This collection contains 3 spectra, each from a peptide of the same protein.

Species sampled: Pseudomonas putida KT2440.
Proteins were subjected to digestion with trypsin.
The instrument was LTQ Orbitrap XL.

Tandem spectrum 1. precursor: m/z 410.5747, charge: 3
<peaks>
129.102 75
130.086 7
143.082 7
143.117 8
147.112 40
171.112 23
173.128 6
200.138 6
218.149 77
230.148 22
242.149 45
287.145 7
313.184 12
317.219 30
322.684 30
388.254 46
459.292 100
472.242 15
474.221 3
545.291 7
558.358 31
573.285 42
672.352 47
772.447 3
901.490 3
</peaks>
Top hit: VTKEDVVAAVAK
Estimated confidence: 99%
Interpreted peaks:
<peaks>
129.102 75 <y1-H2O>
130.086 7 <y1-NH3>
143.082 7 <int(AA)>
143.117 8 <int(VA-CO)>
147.112 40 <y1>
171.112 23 <int(VA)>
173.128 6 <a2>
200.138 6 <y2-H2O>
218.149 77 <y2>
230.148 22 <y5^2+>
242.149 45 <int(VAA)>
287.145 7 <b5^2+>
313.184 12 <int(AAVA)>
317.219 30 <y3>
322.684 30 <?>
388.254 46 <y4>
459.292 100 <y5>
472.242 15 <?>
474.221 3 <?>
545.291 7 <a5>
558.358 31 <y6>
573.285 42 <b5>
672.352 47 <b6>
772.447 3 <y8>
901.490 3 <y9>
</peaks>

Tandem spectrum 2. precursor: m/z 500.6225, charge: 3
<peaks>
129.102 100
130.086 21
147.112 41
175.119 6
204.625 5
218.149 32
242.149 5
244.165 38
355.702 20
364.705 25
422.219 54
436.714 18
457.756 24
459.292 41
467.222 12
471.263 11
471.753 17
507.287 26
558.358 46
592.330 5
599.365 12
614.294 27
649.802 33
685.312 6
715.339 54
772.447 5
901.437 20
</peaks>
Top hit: GGRVTKEDVVAAVAK
Estimated confidence: 99%
Interpreted peaks:
<peaks>
129.102 100 <y1-H2O>
130.086 21 <y1-NH3>
147.112 41 <y1>
175.119 6 <?>
204.625 5 <?>
218.149 32 <y2>
242.149 5 <int(VAA)>
244.165 38 <?>
355.702 20 <b7-H2O^2+>
364.705 25 <b7^2+>
422.219 54 <b8^2+>
436.714 18 <?>
457.756 24 <?>
459.292 41 <y5>
467.222 12 <?>
471.263 11 <b5>
471.753 17 <b9^2+>
507.287 26 <?>
558.358 46 <y6>
592.330 5 <b12^2+>
599.365 12 <b6>
614.294 27 <?>
649.802 33 <?>
685.312 6 <?>
715.339 54 <?>
772.447 5 <y8>
901.437 20 <?>
</peaks>
Likely co-fragmented peptide: RKNPTSVTFYER/3 at m/z 499.93, with y1 175.119, y3 467.222, y4 614.294, y5 715.339, y7 901.437

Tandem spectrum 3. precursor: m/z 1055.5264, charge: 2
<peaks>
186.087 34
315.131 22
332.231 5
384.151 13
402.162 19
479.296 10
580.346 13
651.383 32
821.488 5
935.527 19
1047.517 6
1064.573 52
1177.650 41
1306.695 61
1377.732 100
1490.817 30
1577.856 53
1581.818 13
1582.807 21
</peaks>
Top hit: NAESMSLAEIENGIATFGKK
Estimated confidence: 99%
Interpreted peaks:
<peaks>
186.087 34 <b2>
315.131 22 <b3>
332.231 5 <y3>
384.151 13 <b4-H2O>
402.162 19 <b4>
479.296 10 <y4>
580.346 13 <y5>
651.383 32 <y6>
821.488 5 <y8>
935.527 19 <y9>
1047.517 6 <?>
1064.573 52 <y10>
1177.650 41 <y11>
1306.695 61 <y12>
1377.732 100 <y13>
1490.817 30 <y14>
1577.856 53 <y15>
1581.818 13 <?>
1582.807 21 <?>
</peaks>

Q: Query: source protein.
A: Dihydrolipoyllysine-residue succinyltransferase component of 2-oxoglutarate dehydrogenase complex (sucB, Q88FB0).

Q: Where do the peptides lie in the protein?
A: GGRVTKEDVVAAVAK (133-147), VTKEDVVAAVAK (136-147), NAESMSLAEIENGIATFGKK (288-307).

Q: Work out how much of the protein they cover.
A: Sequence coverage is 9% (35 of 407 residues).